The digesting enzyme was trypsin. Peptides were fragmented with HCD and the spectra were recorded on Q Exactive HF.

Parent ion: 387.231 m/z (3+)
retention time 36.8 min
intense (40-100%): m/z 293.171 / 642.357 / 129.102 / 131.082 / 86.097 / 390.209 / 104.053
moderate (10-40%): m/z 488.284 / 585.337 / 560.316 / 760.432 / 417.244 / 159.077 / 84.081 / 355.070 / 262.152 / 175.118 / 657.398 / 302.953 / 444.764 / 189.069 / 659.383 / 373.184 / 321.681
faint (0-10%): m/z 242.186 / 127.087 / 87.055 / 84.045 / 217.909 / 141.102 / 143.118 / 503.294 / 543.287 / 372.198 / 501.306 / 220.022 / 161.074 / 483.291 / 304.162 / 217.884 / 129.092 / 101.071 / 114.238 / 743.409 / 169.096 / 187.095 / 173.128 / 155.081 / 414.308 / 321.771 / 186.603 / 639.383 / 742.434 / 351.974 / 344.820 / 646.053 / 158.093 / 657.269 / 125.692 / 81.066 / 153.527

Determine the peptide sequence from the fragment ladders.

Precursor: m/z 387.231; charge: 3+; neutral mass: 1158.671 Da.

The y series goes from the C-terminus, and its starting value is water plus a proton (19.018):
y1 175.118: +156.100 = R
y2 262.152: +87.034 = S
y3 390.209: +128.057 = Q
y4 503.294: +113.085 = L/I
y5 560.316: +57.022 = G
y6 659.383: +99.067 = V
y7 760.432: +101.049 = T
The whole peptide (MH+) lies 399.25 above the last y ion, matching residues not identified by this step

b series, read from the N-terminus, beginning at a proton (1.007):
b2 159.077: +158.070 = tentatively A + S, or G + T, order unknown
b ion 501.306: +342.229 = residues not identified by this step
b ion 657.398: +156.092 = tentatively R, or G + V, order unknown

Across the two ladders, b 159.077 to the complement of y 760.432: 241.18 = tentatively K + L/I, order unknown

These steps get as far as [gap 158.070][gap 241.18]TVGLQSR, leaving the gaps open. L is written for L/I.

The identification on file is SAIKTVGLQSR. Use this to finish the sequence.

Gap 158.070 -> SA (158.069)
Gap 241.18 -> IK (241.179)
Total: 1158.672 Da calculated, 1158.671 Da from the precursor.

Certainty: high, 99%
Peak labels: 642.36 (y6-NH3) | 131.08 (a2) | 86.10 (imm(L/I)) | 390.21 (y3) | 560.32 (y5) | 760.43 (y7) | 159.08 (b2) | 84.08 (imm(K-NH3)) | 262.15 (y2) | 175.12 (y1) | 657.40 (b7) | 444.76 (y8 2+) | 659.38 (y6) | 373.18 (y3-NH3) | 321.68 (y6-NH3 2+) | 242.19 (internal-IK) | 84.05 (imm(Q-NH3)) | 503.29 (y4) | 543.29 (y5-NH3) | 372.20 (y3-H2O) | 501.31 (b5) | 483.29 (b5-H2O) | 101.07 (imm(Q)) | 743.41 (y7-NH3) | 187.10 (y3-NH3 2+) | 186.60 (y3-H2O 2+) | 639.38 (b7-H2O) | 158.09 (y1-NH3)